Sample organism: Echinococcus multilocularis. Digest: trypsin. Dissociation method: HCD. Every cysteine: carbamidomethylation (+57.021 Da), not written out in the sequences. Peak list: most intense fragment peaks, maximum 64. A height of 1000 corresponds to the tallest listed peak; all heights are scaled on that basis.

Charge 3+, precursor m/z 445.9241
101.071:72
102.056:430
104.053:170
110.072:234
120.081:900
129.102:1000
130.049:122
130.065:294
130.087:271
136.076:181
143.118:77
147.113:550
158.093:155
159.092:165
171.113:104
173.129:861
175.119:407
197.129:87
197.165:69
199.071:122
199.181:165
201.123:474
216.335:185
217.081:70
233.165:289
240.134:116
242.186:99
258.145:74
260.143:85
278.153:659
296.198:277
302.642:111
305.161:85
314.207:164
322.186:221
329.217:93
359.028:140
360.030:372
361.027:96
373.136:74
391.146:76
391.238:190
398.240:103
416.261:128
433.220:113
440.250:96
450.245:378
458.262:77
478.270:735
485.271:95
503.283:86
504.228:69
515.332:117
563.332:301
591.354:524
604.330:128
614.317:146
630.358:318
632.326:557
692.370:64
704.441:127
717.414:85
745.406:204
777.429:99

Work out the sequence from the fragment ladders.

Precursor (3+) at m/z 445.9241: neutral mass 1334.750 Da.

The y-ion series, read from the C-terminus, with a start of 19.018 (water plus a proton):
y1 147.113: +128.095 = K
y2 278.153: +131.040 = M
y3 391.238: +113.085 = L/I
y4 478.270: +87.032 = S
y5 591.354: +113.084 = L/I
y6 704.441: +113.087 = L/I
From the final y ion to the whole peptide (MH+): 631.32 = residues not identified by this step

b series from the N-terminal end, starting value H+ (1.007):
b2 242.186: +241.179 = a gap that could be K + L/I
b3 329.217: +87.031 = S
b5 503.283: +174.066 = maybe S + S
b6 632.326: +129.043 = E
b7 745.406: +113.080 = L/I

Combined: <241.179>S<174.066>ELLSLMK. These steps give only the mass of each gap. I and L are not distinguished.

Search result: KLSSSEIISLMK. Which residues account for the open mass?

241.179: KL, 241.179 by calculation
174.066: SS, 174.064 by calculation
The peptide's calculated mass is 1334.748 Da.

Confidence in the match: very strong, 99%
What each peak is:
y1	147.11
y2	278.15
y3	391.24
y4	478.27
y5	591.35
y6	704.44
y11++	604.33
b2	242.19
b3	329.22
b5	503.28
b6	632.33
b7	745.41
y1-H2O	129.10
y1-NH3	130.09
y2-H2O	260.14
b4-H2O	398.24
b5-H2O	485.27
b6-H2O	614.32
a7	717.41
p-NH3+++	440.25
int. IIS-H2O	296.20
int. IIS	314.21
int. SSSE	391.15
Imm-E	102.06
Imm-M	104.05